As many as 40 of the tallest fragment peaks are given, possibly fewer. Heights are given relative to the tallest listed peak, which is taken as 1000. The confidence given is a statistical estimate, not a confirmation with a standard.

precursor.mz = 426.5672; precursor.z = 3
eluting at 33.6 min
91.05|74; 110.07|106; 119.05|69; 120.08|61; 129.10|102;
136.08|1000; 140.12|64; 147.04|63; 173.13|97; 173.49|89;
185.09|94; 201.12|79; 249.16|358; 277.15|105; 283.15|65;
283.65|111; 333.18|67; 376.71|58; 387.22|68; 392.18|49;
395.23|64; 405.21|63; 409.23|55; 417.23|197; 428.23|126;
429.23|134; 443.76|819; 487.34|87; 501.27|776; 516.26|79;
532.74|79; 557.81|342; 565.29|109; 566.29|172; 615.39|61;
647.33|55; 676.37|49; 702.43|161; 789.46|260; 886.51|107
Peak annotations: 487.34 y4, 615.39 y5, 702.43 y6, 789.46 y7, 395.23 y7^2, 886.51 y8, 443.76 y8^2, 501.27 y9^2, 557.81 y10^2, 277.15 b2, 392.18 b3, 565.29 b10-NH3^2, 249.16 a2, 185.09 internal-PS, 136.08 imm(Y)
Sequence: YLDPSSQKRAI
Confidence: 99%
Modified residues: none
Theoretical neutral mass: 1276.6776 Da
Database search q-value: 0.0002
Measured neutral mass: 1276.680 Da
Stretches of unproven order: K8-I11

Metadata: organism=Homo sapiens. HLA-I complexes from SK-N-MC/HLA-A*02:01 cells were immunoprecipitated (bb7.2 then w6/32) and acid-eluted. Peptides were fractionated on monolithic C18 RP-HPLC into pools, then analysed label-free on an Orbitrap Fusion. Experimental condition: run type: fraction series; strain: SK-N-MC expressing HLA-A*02:01; material: cells; health: Ewing sarcoma; treatment: interferon gamma; dose: 100 IU/mL; time: 24 h; extract: HLA class I peptides (bb7.2 immunoprecipitation); fraction: 3. Which protease was used? None; the peptides were measured undigested. The spectra come from Orbitrap Fusion, and fragmentation was by HCD.